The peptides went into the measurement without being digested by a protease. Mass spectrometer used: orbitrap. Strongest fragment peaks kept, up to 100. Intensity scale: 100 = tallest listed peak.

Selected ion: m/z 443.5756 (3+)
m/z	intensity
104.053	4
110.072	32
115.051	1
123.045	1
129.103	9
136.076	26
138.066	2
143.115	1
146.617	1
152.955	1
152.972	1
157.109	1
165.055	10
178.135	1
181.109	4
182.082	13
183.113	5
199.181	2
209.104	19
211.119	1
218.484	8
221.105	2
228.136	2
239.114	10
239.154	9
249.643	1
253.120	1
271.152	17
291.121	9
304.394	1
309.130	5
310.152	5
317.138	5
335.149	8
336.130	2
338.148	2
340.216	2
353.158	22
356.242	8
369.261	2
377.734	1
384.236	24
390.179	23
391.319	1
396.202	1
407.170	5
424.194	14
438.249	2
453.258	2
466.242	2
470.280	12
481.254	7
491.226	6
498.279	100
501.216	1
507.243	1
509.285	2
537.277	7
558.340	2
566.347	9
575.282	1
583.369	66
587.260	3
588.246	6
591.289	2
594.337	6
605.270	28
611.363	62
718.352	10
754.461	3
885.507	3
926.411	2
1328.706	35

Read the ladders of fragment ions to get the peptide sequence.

The neutral mass calculated from the precursor m/z 443.5756 and charge 3+ is 1327.705 Da.

y ladder, starting at 19.018 for water plus a proton, read from the C-terminus:
y1 182.082: +163.064 = Y
y2 253.120: +71.038 = A
y3 390.179: +137.059 = H
y4 491.226: +101.047 = T
y5 605.270: +114.044 = N
y6 718.352: +113.082 = L/I
Between the last y ion and the whole peptide (MH+): 610.36 = a gap that this step does not resolve

Take a proton (1.007) as the start and read the b series from the N-terminus:
b2 271.152: +270.145 = a gap (could be N + R, in either order)
b3 384.236: +113.084 = L/I
b4 498.279: +114.043 = N
b5 611.363: +113.084 = L/I

These steps get as far as [gap 270.145]LNLLNTHAY, leaving the gaps open. L stands for leucine or isoleucine, which have the same mass.

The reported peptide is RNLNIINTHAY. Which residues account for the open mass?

The gap of 270.145 is RN, calculated 270.144.
Total: 1327.700 Da calculated, 1327.705 Da from the precursor.

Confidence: 0.99
Fragment annotation: y1 = 182.082, y2 = 253.120, y3 = 390.179, y4 = 491.226, y5 = 605.270, y6 = 718.352, b2 = 271.152, b3 = 384.236, b4 = 498.279, b4++ = 249.643, b5 = 611.363, y5-H2O = 587.260, y5-NH3 = 588.246, b4-NH3 = 481.254, b5-NH3 = 594.337, a3 = 356.242, a5 = 583.369, prec = 1328.706, internal-HA-CO = 181.109, internal-HA = 209.104, internal-TH-CO = 211.119, internal-TH-H2O = 221.105, internal-NL = 228.136, internal-TH = 239.114, internal-THA = 310.152, internal-NTH-H2O = 335.149, internal-NTH = 353.158, internal-NTHA = 424.194, internal-INTH = 466.242, imm. H = 110.072, imm. Y = 136.076